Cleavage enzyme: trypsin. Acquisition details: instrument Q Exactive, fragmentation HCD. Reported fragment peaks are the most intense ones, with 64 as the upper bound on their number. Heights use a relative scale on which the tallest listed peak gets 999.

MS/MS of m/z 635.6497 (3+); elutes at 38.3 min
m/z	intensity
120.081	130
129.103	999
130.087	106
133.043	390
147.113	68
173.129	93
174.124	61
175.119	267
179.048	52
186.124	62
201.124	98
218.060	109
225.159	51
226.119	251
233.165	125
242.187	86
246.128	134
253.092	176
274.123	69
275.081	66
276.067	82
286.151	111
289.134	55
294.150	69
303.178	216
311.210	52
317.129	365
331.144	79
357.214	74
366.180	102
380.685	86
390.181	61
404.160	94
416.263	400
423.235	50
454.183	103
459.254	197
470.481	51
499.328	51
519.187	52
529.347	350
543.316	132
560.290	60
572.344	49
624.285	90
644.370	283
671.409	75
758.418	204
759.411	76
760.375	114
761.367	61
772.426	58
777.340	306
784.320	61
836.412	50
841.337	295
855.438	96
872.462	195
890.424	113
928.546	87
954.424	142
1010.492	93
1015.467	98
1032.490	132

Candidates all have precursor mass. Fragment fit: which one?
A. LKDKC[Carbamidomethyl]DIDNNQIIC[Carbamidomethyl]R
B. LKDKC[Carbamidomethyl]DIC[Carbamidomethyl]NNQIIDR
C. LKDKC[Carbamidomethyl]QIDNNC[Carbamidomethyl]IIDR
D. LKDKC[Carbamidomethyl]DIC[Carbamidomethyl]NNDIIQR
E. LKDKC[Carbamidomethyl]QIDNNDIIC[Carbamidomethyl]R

(D)
Series b and y, matched ions: 6 for A, 9 for B, 3 for C, 11 for D and 3 for E.

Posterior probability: 98%
Fragment matches: 133.043 (imm(C(cam))); 175.119 (y(1)); 225.159 (b(2)-NH3); 242.187 (b(2)); 286.151 (y(2)-NH3); 303.178 (y(2)); 357.214 (b(3)); 380.685 (b(6)(2+)); 404.160 (internal-DKC[Carbamidomethyl]); 416.263 (y(3)); 519.187 (internal-DKC[Carbamidomethyl]D); 529.347 (y(4)); 644.370 (y(5)); 758.418 (y(6)); 855.438 (b(7)-H2O); 872.462 (y(7)); 1015.467 (b(8)-H2O); 1032.490 (y(8))